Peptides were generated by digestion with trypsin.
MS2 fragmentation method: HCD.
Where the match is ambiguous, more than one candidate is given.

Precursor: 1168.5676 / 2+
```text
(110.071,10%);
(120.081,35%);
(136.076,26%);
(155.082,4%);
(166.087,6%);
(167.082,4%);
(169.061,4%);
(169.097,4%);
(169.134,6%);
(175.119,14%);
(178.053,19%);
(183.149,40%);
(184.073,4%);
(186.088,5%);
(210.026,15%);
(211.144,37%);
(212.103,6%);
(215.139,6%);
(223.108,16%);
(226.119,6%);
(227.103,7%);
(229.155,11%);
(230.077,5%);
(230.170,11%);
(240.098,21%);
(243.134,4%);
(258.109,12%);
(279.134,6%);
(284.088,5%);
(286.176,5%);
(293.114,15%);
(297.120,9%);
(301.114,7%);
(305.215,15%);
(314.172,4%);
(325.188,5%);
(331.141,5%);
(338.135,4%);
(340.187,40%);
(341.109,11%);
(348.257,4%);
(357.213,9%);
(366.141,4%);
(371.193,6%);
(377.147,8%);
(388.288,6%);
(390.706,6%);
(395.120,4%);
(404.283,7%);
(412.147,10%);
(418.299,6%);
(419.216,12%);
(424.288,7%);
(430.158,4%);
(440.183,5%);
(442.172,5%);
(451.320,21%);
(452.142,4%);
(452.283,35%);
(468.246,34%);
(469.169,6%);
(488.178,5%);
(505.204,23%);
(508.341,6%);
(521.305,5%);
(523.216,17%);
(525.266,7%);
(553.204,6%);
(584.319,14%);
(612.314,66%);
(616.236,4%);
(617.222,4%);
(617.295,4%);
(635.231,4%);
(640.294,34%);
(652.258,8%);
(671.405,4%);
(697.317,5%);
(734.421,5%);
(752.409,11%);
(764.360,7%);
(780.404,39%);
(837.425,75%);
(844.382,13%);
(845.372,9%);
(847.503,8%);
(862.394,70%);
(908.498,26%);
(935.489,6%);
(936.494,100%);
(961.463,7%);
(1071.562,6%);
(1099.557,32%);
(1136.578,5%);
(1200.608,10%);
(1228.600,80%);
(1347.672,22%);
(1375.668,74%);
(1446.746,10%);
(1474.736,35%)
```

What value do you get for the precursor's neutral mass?
2335.121 Da, obtained as 2 × (m/z − 1.00728).

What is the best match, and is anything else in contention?
1. [TMTpro]-FC[Carbamidomethyl]PAGVYEFVPLEQGDGF [0.99]

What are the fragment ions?
120.081 → imm. F
136.076 → imm. Y
166.087 → y1
169.097 → internal PA
183.149 → internal PL-CO
186.088 → internal QG
211.144 → internal PL
215.139 → internal LE-CO
223.108 → y2
226.119 → internal PAG
230.077 → internal GDG
240.098 → internal EQ-H2O
243.134 → internal LE
258.109 → internal EQ
293.114 → internal YE
301.114 → internal QGD
305.215 → whole tag
325.188 → internal PAGV
338.135 → y3
340.187 → internal PLE
371.193 → internal LEQ
377.147 → y4-H2O
424.288 → a1
430.158 → internal EQGD
440.183 → internal YEF
452.283 → b1
468.246 → internal PLEQ
505.204 → y5-H2O
523.216 → y5
525.266 → internal PLEQG
584.319 → a2
612.314 → b2
617.295 → internal PAGVYE
635.231 → y6-NH3
640.294 → internal PLEQGD
652.258 → y6
752.409 → a4
780.404 → b4
837.425 → b5
844.382 → y8-H2O
845.372 → y8-NH3
862.394 → y8
908.498 → a6
936.494 → b6
961.463 → y9
1071.562 → a7
1099.557 → b7
1200.608 → a8
1228.600 → b8
1347.672 → a9
1375.668 → b9
1446.746 → a10
1474.736 → b10

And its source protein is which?
Electron transfer flavoprotein-ubiquinone oxidoreductase, mitochondrial (Etfdh, Q921G7, Mus musculus), residues 559 to 576.

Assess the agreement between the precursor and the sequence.
theoretical_mz=1168.5651; error=+2.2 ppm.

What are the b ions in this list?
b1, b2, b4, b5, b6, b7, b8, b9 and b10.